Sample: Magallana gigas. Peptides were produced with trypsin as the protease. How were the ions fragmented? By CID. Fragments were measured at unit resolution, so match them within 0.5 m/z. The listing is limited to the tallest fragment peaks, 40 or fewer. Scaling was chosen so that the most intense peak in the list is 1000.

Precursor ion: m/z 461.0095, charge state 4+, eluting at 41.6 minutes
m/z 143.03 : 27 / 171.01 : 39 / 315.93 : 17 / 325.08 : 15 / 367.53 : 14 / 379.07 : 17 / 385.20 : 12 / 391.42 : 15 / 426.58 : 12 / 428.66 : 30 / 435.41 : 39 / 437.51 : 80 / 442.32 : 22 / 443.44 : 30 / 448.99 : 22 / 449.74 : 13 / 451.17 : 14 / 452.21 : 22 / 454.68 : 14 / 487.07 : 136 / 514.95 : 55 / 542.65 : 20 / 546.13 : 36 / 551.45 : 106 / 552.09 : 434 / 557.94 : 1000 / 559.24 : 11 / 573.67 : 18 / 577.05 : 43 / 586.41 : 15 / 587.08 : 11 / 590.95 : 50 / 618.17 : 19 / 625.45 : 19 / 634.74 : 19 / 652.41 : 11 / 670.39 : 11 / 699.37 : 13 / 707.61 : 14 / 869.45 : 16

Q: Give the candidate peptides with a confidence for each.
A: AVEKIEAQVQDAVGKGAK
How sure: 0.99

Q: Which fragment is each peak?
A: 437.51: y9++; 487.07: y10++ +V; 514.95: y15+++; 557.94: y16+++ +E; 590.95: y17+++ +V; 171.01: b2 +AV; 435.41: b8++; 442.32: y5-H2O; 143.03: a2; 552.09: y16-H2O+++ or y16-NH3+++

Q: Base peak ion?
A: Identity of m/z 557.94: y16+++ - the last 16 residues (EKIEAQVQDAVGKGAK), charge 3+.

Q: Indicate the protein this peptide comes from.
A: Succinate-semialdehyde dehydrogenase, mitochondrial (CGI_10008392, K1PV02), residues 374 to 391; number of other genes with the same peptide: 3.

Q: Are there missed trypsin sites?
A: 2: after K4 and K15.

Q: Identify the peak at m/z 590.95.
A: For m/z 590.95, the assignment is y17+++: the last 17 residues (VEKIEAQVQDAVGKGAK), charge 3+.